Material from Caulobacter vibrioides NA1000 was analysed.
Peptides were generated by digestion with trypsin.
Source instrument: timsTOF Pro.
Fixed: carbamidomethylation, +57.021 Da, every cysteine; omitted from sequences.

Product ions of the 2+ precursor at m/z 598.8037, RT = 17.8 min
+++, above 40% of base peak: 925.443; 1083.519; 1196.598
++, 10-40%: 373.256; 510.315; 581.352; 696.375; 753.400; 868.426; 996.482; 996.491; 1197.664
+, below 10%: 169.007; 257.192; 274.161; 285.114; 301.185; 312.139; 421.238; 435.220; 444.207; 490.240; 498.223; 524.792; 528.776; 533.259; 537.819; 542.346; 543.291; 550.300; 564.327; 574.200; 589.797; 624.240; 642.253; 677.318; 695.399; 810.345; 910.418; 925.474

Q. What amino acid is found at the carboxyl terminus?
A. The residue is arginine (R).

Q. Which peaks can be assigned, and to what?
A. 373.256: y3+; 510.315: y4+; 581.352: y5+; 696.375: y6+; 753.400: y7+; 868.426: y8+; 925.443: y9+; 996.482: y10+; 1083.519: y11+; 444.207: b5+; 564.327: y5-NH3+; 490.240: y10-NH3++; 533.259: y11-H2O++; 589.797: precursor-H2O++; 1196.598: precursor+

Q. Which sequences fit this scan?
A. LSAGDGDAHVVR
Match probability: 99%

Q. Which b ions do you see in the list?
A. b5.

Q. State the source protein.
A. Ribonuclease D (CCNA_03717, A0A0H3CFR3), residues 42 to 53.

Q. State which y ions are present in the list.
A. y3, y4, y5, y6, y7, y8, y9, y10 and y11.

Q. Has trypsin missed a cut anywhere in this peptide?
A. None were missed.